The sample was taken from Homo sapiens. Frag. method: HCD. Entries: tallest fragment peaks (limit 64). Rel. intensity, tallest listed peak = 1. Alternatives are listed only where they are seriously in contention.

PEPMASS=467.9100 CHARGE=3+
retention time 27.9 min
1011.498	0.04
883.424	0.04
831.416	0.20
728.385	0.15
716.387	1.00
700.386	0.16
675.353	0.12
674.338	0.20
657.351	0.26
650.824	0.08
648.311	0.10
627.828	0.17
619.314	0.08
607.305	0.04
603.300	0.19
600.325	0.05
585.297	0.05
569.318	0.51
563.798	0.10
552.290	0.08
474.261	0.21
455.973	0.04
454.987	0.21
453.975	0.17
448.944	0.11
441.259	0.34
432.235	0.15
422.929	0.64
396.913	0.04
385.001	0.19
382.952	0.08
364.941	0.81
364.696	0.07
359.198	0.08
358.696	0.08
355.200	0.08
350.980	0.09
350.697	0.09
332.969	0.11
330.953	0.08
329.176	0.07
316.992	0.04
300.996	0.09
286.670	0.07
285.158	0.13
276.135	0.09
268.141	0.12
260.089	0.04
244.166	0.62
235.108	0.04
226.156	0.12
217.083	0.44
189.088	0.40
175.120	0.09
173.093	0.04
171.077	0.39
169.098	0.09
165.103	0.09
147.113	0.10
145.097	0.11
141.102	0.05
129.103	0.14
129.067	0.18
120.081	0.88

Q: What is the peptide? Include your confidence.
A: FQRPAGAAETEPK [99%]

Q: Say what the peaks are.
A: 120.081 -> imm F | 129.103 -> y_1-H2O | 147.113 -> y_1 | 226.156 -> y_2-H2O | 244.166 -> y_2 | 276.135 -> b_2 | 329.176 -> b_6++ | 355.200 -> y_3-H2O | 364.696 -> b_7++ | 432.235 -> b_3 | 474.261 -> y_4 | 563.798 -> y_11++ | 600.325 -> b_5 | 603.300 -> y_5 | 619.314 -> y_12-NH3++ | 627.828 -> y_12++ | 657.351 -> b_6 | 674.338 -> y_6 | 700.386 -> a_7 | 728.385 -> b_7 | 1011.498 -> b_10-H2O

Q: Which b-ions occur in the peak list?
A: b2, b3, b5, b6 and b7.

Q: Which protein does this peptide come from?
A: Leukocyte immunoglobulin-like receptor subfamily B member 3 (LILRB3, O75022), residues 482 to 494.

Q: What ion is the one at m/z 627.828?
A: m/z 627.828 is y_12++: the last 12 residues (QRPAGAAETEPK), charge 2+.